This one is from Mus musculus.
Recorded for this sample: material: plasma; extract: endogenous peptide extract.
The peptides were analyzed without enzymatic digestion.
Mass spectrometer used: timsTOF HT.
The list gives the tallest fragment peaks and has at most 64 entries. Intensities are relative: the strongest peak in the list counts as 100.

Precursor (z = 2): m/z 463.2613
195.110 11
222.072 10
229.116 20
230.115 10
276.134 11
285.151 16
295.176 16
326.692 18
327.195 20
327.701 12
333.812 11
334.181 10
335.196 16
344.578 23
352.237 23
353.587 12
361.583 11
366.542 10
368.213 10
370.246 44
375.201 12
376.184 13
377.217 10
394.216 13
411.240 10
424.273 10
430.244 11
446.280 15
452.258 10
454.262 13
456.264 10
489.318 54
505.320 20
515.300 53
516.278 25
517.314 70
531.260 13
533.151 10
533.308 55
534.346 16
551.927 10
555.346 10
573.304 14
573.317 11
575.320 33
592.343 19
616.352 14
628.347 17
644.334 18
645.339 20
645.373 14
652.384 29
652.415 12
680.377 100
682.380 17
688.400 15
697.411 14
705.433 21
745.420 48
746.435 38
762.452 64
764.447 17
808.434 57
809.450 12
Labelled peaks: 592.343 = y5; 705.433 = y6 +L; 762.452 = y7 +G; 334.181 = b3 +YGL; 533.308 = b5 +KA; 680.377 = b6 +F; 808.434 = b7 +Q; 229.116 = y2-NH3; 375.201 = y3-H2O; 376.184 = y3-NH3; 575.320 = y5-NH3; 688.400 = y6-NH3; 745.420 = y7-NH3; 515.300 = b5-H2O; 516.278 = b5-NH3; 652.384 = a6; 454.262 = p-H2O++; 370.246 = int(GLKA)
Best candidate: YGLKAFQV
Confidence in the match: 0.99
Lower-ranked matches: nothing close
Error: +1.2 ppm | Protein: Ubiquitin/ISG15-conjugating enzyme E2 L6 (Ube2l6, Q9QZU9) | Residues whose order the peaks leave open: K4-A5